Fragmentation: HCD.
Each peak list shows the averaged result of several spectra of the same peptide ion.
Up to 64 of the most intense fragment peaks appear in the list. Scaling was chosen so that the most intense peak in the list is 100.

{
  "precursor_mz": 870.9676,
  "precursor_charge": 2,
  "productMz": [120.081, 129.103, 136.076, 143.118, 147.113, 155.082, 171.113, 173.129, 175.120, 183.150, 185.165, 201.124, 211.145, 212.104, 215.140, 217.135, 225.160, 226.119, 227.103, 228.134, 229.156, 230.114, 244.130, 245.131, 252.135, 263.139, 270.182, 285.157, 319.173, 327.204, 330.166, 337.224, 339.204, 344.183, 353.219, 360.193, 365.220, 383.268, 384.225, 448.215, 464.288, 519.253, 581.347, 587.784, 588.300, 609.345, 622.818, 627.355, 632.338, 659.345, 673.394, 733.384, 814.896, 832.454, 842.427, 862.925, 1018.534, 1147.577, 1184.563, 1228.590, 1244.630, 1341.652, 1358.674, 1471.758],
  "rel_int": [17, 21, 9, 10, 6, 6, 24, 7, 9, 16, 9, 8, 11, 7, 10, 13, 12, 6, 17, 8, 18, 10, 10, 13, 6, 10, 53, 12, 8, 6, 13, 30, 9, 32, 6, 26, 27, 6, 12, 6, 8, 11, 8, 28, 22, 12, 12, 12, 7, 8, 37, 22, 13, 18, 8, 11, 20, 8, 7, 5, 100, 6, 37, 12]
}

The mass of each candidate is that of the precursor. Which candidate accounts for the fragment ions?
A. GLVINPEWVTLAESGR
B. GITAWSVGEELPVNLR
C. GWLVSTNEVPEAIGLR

A, which is GLVINPEWVTLAESGR.

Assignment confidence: 0.99
Interpreted peaks: {"175.120": "y1 +R", "319.173": "y3 +SG", "448.215": "y4 +E", "519.253": "y5 +A", "632.338": "y6 +L", "733.384": "y7 +T", "832.454": "y8 +V", "1018.534": "y9 +W", "1147.577": "y10 +E", "1244.630": "y11 +P", "622.818": "y11^2", "1358.674": "y12 +N", "1471.758": "y13 +I", "171.113": "b2 +GL", "270.182": "b3 +V", "383.268": "b4 +I", "1341.652": "y12-NH3", "143.118": "a2", "327.204": "internal VIN"}